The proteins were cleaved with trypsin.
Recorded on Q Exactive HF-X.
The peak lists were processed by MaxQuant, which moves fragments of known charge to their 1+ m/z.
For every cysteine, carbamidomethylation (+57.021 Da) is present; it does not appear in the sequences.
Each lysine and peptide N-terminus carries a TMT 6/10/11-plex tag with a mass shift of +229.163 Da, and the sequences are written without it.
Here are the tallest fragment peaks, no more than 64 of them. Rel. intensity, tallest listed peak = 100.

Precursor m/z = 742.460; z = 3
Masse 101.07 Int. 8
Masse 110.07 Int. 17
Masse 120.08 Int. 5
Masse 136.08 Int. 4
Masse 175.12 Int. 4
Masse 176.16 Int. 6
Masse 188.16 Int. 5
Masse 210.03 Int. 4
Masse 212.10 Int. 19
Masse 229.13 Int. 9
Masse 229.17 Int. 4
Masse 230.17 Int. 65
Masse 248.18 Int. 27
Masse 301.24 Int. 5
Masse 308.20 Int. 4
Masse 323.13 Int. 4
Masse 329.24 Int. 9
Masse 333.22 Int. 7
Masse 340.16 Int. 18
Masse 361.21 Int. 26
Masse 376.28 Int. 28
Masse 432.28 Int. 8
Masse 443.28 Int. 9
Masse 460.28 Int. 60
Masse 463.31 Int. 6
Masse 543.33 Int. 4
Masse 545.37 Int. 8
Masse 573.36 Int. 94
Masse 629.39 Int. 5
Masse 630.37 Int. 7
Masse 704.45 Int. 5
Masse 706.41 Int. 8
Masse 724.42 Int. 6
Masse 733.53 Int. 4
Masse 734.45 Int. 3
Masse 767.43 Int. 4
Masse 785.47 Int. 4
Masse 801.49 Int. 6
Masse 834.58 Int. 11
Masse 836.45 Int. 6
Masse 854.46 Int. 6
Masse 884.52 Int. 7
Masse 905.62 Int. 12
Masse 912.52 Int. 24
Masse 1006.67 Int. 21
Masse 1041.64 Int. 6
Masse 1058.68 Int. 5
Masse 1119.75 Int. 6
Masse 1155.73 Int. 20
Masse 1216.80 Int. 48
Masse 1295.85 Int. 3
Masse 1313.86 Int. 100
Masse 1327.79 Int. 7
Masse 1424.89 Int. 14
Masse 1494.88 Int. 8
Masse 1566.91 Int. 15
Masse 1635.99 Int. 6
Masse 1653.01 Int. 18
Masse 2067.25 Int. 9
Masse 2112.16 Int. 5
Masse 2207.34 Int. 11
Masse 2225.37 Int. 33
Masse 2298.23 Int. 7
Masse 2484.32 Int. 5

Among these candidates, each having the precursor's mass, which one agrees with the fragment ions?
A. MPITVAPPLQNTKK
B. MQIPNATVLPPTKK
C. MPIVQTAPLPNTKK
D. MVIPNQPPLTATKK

Candidate D, MVIPNQPPLTATKK. Count of matched b and y ions: 4 for A, 4 for B, 4 for C and 13 for D.

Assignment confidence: 0.99
Fragment matches:
101.07	Imm-Q
212.10	internal-PN
230.17	whole tag
308.20	internal-PPL
333.22	a1
340.16	internal-PNQ
361.21	b1
376.28	y1
432.28	a2
460.28	b2
545.37	a3
573.36	b3
733.53	y2
767.43	b5-NH3
834.58	y3
884.52	a6
905.62	y4
912.52	b6
1006.67	y5
1119.75	y6
1216.80	y7
1295.85	y8-H2O
1313.86	y8
1424.89	y9-NH3
1635.99	y11-NH3
1653.01	y11
2225.37	prec